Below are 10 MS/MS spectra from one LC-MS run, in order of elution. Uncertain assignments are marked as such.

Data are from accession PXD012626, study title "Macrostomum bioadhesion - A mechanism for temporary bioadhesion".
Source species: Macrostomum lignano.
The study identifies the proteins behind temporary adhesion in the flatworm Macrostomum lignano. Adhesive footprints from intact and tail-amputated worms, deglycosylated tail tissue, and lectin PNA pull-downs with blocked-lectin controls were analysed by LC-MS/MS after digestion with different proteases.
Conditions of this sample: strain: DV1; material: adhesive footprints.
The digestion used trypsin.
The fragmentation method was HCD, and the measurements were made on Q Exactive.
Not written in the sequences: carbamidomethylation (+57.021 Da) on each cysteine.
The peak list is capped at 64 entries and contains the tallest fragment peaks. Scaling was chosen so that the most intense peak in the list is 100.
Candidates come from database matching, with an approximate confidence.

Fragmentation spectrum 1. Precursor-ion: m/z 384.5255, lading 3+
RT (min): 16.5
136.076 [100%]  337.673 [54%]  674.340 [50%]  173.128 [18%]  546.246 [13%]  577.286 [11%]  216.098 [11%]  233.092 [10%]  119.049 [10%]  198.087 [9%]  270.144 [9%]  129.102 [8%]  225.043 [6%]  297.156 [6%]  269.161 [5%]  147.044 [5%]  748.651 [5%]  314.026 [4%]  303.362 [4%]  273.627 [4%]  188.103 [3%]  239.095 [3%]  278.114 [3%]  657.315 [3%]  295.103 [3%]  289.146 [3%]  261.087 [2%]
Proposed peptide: YNTVPGGRCK
Est. probability: 0.75
Annotated peaks:
136.076 [100%](imm Y)  337.673 [54%](y6^2+)  674.340 [50%](y6)  173.128 [18%](none)  546.246 [13%](none)  577.286 [11%](y5)  216.098 [11%](NT internal)  233.092 [10%](none)  119.049 [10%](none)  198.087 [9%](NT-H2O internal)  270.144 [9%](none)  129.102 [8%](y1-H2O)  225.043 [6%](none)  297.156 [6%](none)  269.161 [5%](none)  147.044 [5%](none)  748.651 [5%](none)  314.026 [4%](none)  303.362 [4%](none)  273.627 [4%](none)  188.103 [3%](NT-CO internal)  239.095 [3%](none)  278.114 [3%](b2)  657.315 [3%](y6-NH3)  295.103 [3%](none)  289.146 [3%](y5^2+)  261.087 [2%](b2-NH3)

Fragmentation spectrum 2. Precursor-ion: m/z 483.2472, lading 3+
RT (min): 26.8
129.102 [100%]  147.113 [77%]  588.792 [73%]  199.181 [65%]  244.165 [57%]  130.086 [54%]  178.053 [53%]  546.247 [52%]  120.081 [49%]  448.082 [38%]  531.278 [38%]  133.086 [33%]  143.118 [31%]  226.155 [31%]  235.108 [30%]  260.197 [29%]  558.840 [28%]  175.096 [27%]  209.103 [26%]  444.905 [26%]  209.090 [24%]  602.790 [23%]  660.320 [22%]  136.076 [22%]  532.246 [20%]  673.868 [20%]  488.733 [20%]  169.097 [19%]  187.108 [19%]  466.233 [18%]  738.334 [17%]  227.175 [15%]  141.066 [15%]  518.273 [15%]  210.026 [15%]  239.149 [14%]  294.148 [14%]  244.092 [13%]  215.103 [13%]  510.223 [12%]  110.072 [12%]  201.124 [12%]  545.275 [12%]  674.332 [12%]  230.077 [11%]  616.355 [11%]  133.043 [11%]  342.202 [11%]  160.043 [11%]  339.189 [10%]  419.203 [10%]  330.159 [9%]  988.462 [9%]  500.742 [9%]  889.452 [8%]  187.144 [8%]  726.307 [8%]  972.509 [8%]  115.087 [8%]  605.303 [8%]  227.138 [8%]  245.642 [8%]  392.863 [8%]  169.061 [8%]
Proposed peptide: DFRVPCRCIPK
Est. probability: 0.95
PTMs: only the fixed ones; Protein match: GON domain-containing protein (A0A1I8G1P9); Residues whose order the peaks leave open: F2-R3, P5-R7
Annotated peaks:
129.102 [100%](y1-H2O)  147.113 [77%](y1)  588.792 [73%](none)  199.181 [65%](none)  244.165 [57%](y2)  130.086 [54%](y1-NH3)  178.053 [53%](none)  546.247 [52%](b8^2+)  120.081 [49%](imm F)  448.082 [38%](none)  531.278 [38%](none)  133.086 [33%](none)  143.118 [31%](none)  226.155 [31%](y2-H2O)  235.108 [30%](a2)  260.197 [29%](none)  558.840 [28%](none)  175.096 [27%](none)  209.103 [26%](none)  444.905 [26%](y10^3+)  209.090 [24%](none)  602.790 [23%](b9^2+)  660.320 [22%](none)  136.076 [22%](none)  532.246 [20%](none)  673.868 [20%](none)  488.733 [20%](none)  169.097 [19%](none)  187.108 [19%](none)  466.233 [18%](b7^2+)  738.334 [17%](none)  227.175 [15%](none)  141.066 [15%](none)  518.273 [15%](b4)  210.026 [15%](none)  239.149 [14%](none)  294.148 [14%](none)  244.092 [13%](none)  215.103 [13%](none)  510.223 [12%](none)  110.072 [12%](none)  201.124 [12%](none)  545.275 [12%](none)  674.332 [12%](none)  230.077 [11%](none)  616.355 [11%](none)  133.043 [11%](imm C(cam))  342.202 [11%](none)  160.043 [11%](none)  339.189 [10%](none)  419.203 [10%](b3)  330.159 [9%](none)  988.462 [9%](none)  500.742 [9%](none)  889.452 [8%](none)  187.144 [8%](none)  726.307 [8%](none)  972.509 [8%](none)  115.087 [8%](none)  605.303 [8%](none)  227.138 [8%](y2-NH3)  245.642 [8%](none)  392.863 [8%](none)  169.061 [8%](none)

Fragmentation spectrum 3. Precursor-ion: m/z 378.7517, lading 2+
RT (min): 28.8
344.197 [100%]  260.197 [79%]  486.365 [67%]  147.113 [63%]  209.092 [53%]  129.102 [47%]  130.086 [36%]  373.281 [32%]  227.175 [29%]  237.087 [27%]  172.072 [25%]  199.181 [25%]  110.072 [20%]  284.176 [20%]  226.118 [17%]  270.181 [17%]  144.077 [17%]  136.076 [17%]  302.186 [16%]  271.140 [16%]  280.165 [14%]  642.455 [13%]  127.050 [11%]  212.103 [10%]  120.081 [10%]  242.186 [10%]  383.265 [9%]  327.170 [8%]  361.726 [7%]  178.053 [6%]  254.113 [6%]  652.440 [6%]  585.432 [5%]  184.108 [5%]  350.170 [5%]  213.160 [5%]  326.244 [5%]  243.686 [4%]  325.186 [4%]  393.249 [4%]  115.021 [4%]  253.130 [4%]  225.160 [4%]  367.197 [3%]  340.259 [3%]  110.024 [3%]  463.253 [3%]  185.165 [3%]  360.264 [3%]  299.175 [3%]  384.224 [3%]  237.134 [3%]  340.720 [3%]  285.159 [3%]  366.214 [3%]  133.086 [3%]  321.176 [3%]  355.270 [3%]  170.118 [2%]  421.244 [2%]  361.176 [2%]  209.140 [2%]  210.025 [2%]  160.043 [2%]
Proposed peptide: NGVLIIK
Est. probability: 0.98
PTMs: none; Residues whose order the peaks leave open: none
Annotated peaks:
344.197 [100%](none)  260.197 [79%](y2)  486.365 [67%](y4)  147.113 [63%](y1)  209.092 [53%](none)  129.102 [47%](y1-H2O)  130.086 [36%](y1-NH3)  373.281 [32%](y3)  227.175 [29%](LI internal)  237.087 [27%](none)  172.072 [25%](b2)  199.181 [25%](LI-CO internal)  110.072 [20%](none)  284.176 [20%](none)  226.118 [17%](none)  270.181 [17%](GVL internal)  144.077 [17%](a2)  136.076 [17%](none)  302.186 [16%](none)  271.140 [16%](b3)  280.165 [14%](none)  642.455 [13%](y6)  127.050 [11%](none)  212.103 [10%](none)  120.081 [10%](none)  242.186 [10%](y2-H2O)  383.265 [9%](GVLI internal)  327.170 [8%](none)  361.726 [7%](none)  178.053 [6%](none)  254.113 [6%](b3-NH3)  652.440 [6%](none)  585.432 [5%](y5)  184.108 [5%](none)  350.170 [5%](none)  213.160 [5%](VL internal)  326.244 [5%](VLI internal)  243.686 [4%](y4^2+)  325.186 [4%](none)  393.249 [4%](none)  115.021 [4%](none)  253.130 [4%](b3-H2O)  225.160 [4%](none)  367.197 [3%](b4-NH3)  340.259 [3%](LII internal)  110.024 [3%](none)  463.253 [3%](none)  185.165 [3%](VL-CO internal)  360.264 [3%](none)  299.175 [3%](none)  384.224 [3%](b4)  237.134 [3%](none)  340.720 [3%](none)  285.159 [3%](none)  366.214 [3%](b4-H2O)  133.086 [3%](none)  321.176 [3%](none)  355.270 [3%](y3-H2O)  170.118 [2%](none)  421.244 [2%](none)  361.176 [2%](none)  209.140 [2%](none)  210.025 [2%](none)  160.043 [2%](none)

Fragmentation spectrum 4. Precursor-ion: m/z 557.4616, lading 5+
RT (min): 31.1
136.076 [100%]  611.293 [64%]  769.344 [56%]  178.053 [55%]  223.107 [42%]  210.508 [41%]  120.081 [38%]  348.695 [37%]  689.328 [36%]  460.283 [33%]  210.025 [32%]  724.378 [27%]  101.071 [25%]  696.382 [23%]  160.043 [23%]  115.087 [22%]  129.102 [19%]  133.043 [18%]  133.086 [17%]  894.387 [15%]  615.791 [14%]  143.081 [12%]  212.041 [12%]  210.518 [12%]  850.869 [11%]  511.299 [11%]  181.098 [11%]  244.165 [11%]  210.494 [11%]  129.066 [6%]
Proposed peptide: no reliable match

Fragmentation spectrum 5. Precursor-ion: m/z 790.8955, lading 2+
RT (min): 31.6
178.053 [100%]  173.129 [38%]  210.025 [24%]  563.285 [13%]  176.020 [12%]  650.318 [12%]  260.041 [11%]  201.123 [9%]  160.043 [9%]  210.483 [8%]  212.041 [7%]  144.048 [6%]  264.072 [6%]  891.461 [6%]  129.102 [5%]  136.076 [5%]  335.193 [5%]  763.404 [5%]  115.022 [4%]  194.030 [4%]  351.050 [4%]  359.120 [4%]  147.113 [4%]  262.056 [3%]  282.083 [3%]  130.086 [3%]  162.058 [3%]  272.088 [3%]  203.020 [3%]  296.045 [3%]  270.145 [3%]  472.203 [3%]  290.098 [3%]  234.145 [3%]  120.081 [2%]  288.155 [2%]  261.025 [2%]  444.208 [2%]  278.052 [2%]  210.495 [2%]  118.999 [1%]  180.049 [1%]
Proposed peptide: SISSDSIQISPMTSK
Est. probability: 0.99
PTMs: none; Protein match: VWFD domain-containing protein (BOX15_Mlig026350g1, A0A267GUZ7); Residues whose order the peaks leave open: S1-I2, S4-I7, P11-M12
Annotated peaks:
178.053 [100%](none)  173.129 [38%](a2)  210.025 [24%](none)  563.285 [13%](y5)  176.020 [12%](none)  650.318 [12%](y6)  260.041 [11%](none)  201.123 [9%](b2)  160.043 [9%](none)  210.483 [8%](none)  212.041 [7%](none)  144.048 [6%](none)  264.072 [6%](none)  891.461 [6%](y8)  129.102 [5%](y1-H2O)  136.076 [5%](none)  335.193 [5%](y3)  763.404 [5%](y7)  115.022 [4%](none)  194.030 [4%](none)  351.050 [4%](none)  359.120 [4%](none)  147.113 [4%](y1)  262.056 [3%](none)  282.083 [3%](none)  130.086 [3%](y1-NH3)  162.058 [3%](none)  272.088 [3%](SSD-H2O internal)  203.020 [3%](none)  296.045 [3%](none)  270.145 [3%](b3-H2O)  472.203 [3%](b5-H2O)  290.098 [3%](SSD internal)  234.145 [3%](y2)  120.081 [2%](none)  288.155 [2%](b3)  261.025 [2%](none)  444.208 [2%](DSIQ internal)  278.052 [2%](none)  210.495 [2%](none)  118.999 [1%](none)  180.049 [1%](none)

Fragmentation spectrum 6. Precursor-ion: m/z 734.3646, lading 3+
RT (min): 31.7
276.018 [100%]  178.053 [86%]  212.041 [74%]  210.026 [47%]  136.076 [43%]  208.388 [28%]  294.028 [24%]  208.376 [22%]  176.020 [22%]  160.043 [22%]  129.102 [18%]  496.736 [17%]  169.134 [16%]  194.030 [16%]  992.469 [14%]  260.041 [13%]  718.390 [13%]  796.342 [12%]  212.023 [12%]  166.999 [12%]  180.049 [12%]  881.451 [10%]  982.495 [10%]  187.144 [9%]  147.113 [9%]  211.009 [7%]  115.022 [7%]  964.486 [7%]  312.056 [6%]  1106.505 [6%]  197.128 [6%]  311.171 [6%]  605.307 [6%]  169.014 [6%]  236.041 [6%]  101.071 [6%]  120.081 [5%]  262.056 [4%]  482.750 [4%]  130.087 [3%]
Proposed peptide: AYRDVIYTLNPVNCSCKK
Est. probability: 0.90
PTMs: only the fixed ones; Residues whose order the peaks leave open: A1-V5, P11-V12, N13-K17
Annotated peaks:
276.018 [100%](none)  178.053 [86%](none)  212.041 [74%](none)  210.026 [47%](none)  136.076 [43%](imm Y)  208.388 [28%](none)  294.028 [24%](none)  208.376 [22%](none)  176.020 [22%](none)  160.043 [22%](none)  129.102 [18%](y1-H2O)  496.736 [17%](y8^2+)  169.134 [16%](none)  194.030 [16%](none)  992.469 [14%](y8)  260.041 [13%](none)  718.390 [13%](b6)  796.342 [12%](y6)  212.023 [12%](none)  166.999 [12%](none)  180.049 [12%](none)  881.451 [10%](b7)  982.495 [10%](b8)  187.144 [9%](none)  147.113 [9%](y1)  211.009 [7%](none)  115.022 [7%](none)  964.486 [7%](b8-H2O)  312.056 [6%](none)  1106.505 [6%](y9)  197.128 [6%](none)  311.171 [6%](NPV internal)  605.307 [6%](b5)  169.014 [6%](none)  236.041 [6%](none)  101.071 [6%](none)  120.081 [5%](none)  262.056 [4%](none)  482.750 [4%](b8-H2O^2+)  130.087 [3%](y1-NH3)

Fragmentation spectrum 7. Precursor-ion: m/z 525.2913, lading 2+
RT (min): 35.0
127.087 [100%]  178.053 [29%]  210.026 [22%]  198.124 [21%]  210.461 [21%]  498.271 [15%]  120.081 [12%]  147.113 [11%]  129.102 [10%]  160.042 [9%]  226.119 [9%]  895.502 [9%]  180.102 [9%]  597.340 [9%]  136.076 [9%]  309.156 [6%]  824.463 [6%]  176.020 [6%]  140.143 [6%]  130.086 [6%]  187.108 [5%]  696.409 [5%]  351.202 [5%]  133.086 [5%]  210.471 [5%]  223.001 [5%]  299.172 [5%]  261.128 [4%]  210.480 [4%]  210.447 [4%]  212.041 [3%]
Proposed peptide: unassigned

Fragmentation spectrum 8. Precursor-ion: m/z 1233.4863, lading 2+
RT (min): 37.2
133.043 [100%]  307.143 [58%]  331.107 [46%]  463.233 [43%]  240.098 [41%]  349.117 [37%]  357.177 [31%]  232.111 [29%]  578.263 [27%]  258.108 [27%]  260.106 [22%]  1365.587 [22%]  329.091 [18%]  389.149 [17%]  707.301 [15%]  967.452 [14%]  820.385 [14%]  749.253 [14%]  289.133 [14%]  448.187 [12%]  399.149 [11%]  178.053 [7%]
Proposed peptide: STCVEGCFCPDGEFLEDGVCK
Est. probability: 0.90
PTMs: only the fixed ones; Residues whose order the peaks leave open: S1-C3, E5-C9, P10-E13, G18-V19, C20-K21
Annotated peaks:
133.043 [100%](imm C(cam))  307.143 [58%](y2)  331.107 [46%](b3-H2O)  463.233 [43%](y4)  240.098 [41%](none)  349.117 [37%](b3)  357.177 [31%](none)  232.111 [29%](CV-CO internal)  578.263 [27%](y5)  258.108 [27%](none)  260.106 [22%](CV internal)  1365.587 [22%](y12)  329.091 [18%](none)  389.149 [17%](CVE internal)  707.301 [15%](y6)  967.452 [14%](y8)  820.385 [14%](y7)  749.253 [14%](none)  289.133 [14%](y2-H2O)  448.187 [12%](b4)  399.149 [11%](PDGE internal)  178.053 [7%](none)

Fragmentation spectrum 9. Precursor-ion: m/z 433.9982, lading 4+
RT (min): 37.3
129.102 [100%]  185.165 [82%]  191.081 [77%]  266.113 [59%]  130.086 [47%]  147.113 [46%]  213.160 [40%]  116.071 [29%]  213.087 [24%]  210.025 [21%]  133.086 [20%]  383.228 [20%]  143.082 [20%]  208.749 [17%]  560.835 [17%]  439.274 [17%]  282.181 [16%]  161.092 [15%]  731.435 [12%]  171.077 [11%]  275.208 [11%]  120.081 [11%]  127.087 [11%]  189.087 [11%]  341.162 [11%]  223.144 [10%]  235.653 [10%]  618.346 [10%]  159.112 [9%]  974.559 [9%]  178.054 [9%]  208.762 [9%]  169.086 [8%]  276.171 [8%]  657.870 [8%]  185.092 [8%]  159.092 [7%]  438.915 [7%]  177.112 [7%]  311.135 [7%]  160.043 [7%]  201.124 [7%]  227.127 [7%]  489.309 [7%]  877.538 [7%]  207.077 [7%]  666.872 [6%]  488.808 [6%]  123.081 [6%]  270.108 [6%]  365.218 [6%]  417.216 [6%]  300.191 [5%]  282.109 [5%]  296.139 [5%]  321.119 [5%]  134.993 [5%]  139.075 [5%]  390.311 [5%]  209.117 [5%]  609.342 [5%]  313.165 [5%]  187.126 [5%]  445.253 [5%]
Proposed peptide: VLSTPDGSVWRLFKK
Est. probability: 0.99
PTMs: none; Residues whose order the peaks leave open: V1-L2, G7-S8, W10-F13
Annotated peaks:
129.102 [100%](y1-H2O)  185.165 [82%](a2)  191.081 [77%](none)  266.113 [59%](none)  130.086 [47%](y1-NH3)  147.113 [46%](y1)  213.160 [40%](b2)  116.071 [29%](none)  213.087 [24%](none)  210.025 [21%](none)  133.086 [20%](none)  383.228 [20%](b4-H2O)  143.082 [20%](none)  208.749 [17%](none)  560.835 [17%](y9^2+)  439.274 [17%](y6^2+)  282.181 [16%](b3-H2O)  161.092 [15%](none)  731.435 [12%](none)  171.077 [11%](none)  275.208 [11%](y2)  120.081 [11%](imm F)  127.087 [11%](none)  189.087 [11%](none)  341.162 [11%](none)  223.144 [10%](none)  235.653 [10%](none)  618.346 [10%](y10^2+)  159.112 [9%](none)  974.559 [9%](none)  178.054 [9%](none)  208.762 [9%](none)  169.086 [8%](none)  276.171 [8%](none)  657.870 [8%](y11-H2O^2+)  185.092 [8%](none)  159.092 [7%](imm W)  438.915 [7%](none)  177.112 [7%](none)  311.135 [7%](none)  160.043 [7%](none)  201.124 [7%](none)  227.127 [7%](none)  489.309 [7%](y7^2+ isotope)  877.538 [7%](y6)  207.077 [7%](none)  666.872 [6%](y11^2+)  488.808 [6%](y7^2+)  123.081 [6%](none)  270.108 [6%](PDG internal)  365.218 [6%](none)  417.216 [6%](none)  300.191 [5%](b3)  282.109 [5%](none)  296.139 [5%](none)  321.119 [5%](none)  134.993 [5%](none)  139.075 [5%](none)  390.311 [5%](none)  209.117 [5%](none)  609.342 [5%](y10-H2O^2+)  313.165 [5%](none)  187.126 [5%](none)  445.253 [5%](none)

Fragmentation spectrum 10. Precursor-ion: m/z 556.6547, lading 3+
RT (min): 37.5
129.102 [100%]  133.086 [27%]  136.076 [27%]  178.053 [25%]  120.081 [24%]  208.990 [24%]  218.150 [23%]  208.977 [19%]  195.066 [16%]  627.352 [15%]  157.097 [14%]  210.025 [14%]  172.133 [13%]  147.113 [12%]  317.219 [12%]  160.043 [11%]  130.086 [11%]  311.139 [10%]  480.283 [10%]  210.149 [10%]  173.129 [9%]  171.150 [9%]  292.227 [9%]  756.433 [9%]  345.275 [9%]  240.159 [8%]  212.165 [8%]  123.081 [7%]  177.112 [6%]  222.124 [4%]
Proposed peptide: GVINRVTTTVFYVAK
Est. probability: 0.90
PTMs: none; Residues whose order the peaks leave open: G1-V2, I3-V10
Annotated peaks:
129.102 [100%](a2)  133.086 [27%](none)  136.076 [27%](imm Y)  178.053 [25%](none)  120.081 [24%](imm F)  208.990 [24%](none)  218.150 [23%](y2)  208.977 [19%](none)  195.066 [16%](none)  627.352 [15%](y5)  157.097 [14%](b2)  210.025 [14%](none)  172.133 [13%](none)  147.113 [12%](y1)  317.219 [12%](y3)  160.043 [11%](none)  130.086 [11%](y1-NH3)  311.139 [10%](FY internal)  480.283 [10%](y4)  210.149 [10%](none)  173.129 [9%](none)  171.150 [9%](none)  292.227 [9%](none)  756.433 [9%](y13^2+)  345.275 [9%](none)  240.159 [8%](none)  212.165 [8%](none)  123.081 [7%](none)  177.112 [6%](none)  222.124 [4%](none)